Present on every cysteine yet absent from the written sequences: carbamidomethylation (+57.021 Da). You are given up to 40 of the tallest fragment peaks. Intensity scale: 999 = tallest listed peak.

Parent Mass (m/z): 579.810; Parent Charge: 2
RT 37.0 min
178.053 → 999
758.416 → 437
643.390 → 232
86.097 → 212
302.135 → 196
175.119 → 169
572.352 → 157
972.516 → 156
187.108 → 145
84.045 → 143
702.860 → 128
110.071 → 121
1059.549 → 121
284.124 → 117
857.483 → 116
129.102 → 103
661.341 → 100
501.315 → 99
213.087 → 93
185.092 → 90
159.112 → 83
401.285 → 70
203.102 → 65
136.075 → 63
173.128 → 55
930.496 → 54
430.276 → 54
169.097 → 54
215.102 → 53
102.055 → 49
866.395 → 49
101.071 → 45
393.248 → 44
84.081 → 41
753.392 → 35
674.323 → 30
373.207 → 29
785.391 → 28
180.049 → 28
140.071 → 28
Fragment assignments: 86.097 imm(L/I), 159.112 a2, 169.097 b2-H2O, 175.119 y1, 187.108 b2, 215.102 int. DV, 284.124 b3-H2O, 302.135 b3, 430.276 y4, 501.315 y5, 572.352 y6, 643.390 y7, 758.416 y8, 857.483 y9, 972.516 y10, 1059.549 y11
Plausible peptides:
* VSDVDAAAAALR	confident, 99%
Molecular formula: C48H83N15O18
From protein: Methylmalonyl-CoA epimerase (RAM_08010, A0A9R0NT12)
Residues: 95-106
Organism: Amycolatopsis mediterranei
Measured neutral mass: 1157.605 Da

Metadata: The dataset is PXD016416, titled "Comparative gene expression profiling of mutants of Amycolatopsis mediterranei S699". The analysed material came from Amycolatopsis mediterranei S699. Conditions of this sample: material: cells. Digested with trypsin. Source instrument: Q Exactive.